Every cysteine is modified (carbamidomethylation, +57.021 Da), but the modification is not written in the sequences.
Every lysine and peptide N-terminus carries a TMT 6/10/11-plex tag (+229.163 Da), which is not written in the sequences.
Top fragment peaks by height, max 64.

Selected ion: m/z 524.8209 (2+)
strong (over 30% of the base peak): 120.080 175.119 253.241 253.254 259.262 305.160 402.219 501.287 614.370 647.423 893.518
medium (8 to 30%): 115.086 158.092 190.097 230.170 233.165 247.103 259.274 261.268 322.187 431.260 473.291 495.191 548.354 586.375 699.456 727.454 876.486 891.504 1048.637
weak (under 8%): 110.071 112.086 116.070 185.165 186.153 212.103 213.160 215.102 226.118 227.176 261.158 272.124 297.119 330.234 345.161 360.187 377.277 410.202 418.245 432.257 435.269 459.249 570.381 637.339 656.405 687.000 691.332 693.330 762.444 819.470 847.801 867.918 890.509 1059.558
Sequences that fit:
1. GDVLLFR | 98%
Elemental formula: C46[13C]4H82N11[15N]O12 | Mass error: -0.7 ppm | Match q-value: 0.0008 | Measured neutral mass: 1047.627 Da | Order taken from the database: none
Interpreted peaks: 501.287 -> b3; 614.370 -> b4; 402.219 -> b2; 175.119 -> y1; 647.423 -> y5; 120.080 -> immonium F; 305.160 -> y2-NH3; 230.170 -> tag ion; 473.291 -> a3; 727.454 -> b5; 158.092 -> y1-NH3; 586.375 -> a4; 322.187 -> y2; 1048.637 -> p; 233.165 -> int(LF-CO); 699.456 -> a5; 548.354 -> y4; 435.269 -> y3; 418.245 -> y3-NH3; 261.158 -> int(LF); 213.160 -> int(VL); 762.444 -> y6; 215.102 -> int(DV); 227.176 -> int(LL); 112.086 -> immonium R-NH3; 185.165 -> int(VL-CO)

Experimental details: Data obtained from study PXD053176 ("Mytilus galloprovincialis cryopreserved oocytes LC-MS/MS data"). In terms of species, the sample is from Mytilus galloprovincialis. Sample details: material: oocytes; multiplexed conditions: seawater control, DMSO 1.5 M, ethylene glycol 1.5 M, each cryoprotectant with flash freezing or monitored slow freezing; fraction: 6. Protein cleavage by trypsin. The mass spectrometer used for acquisition was LTQ Orbitrap Elite.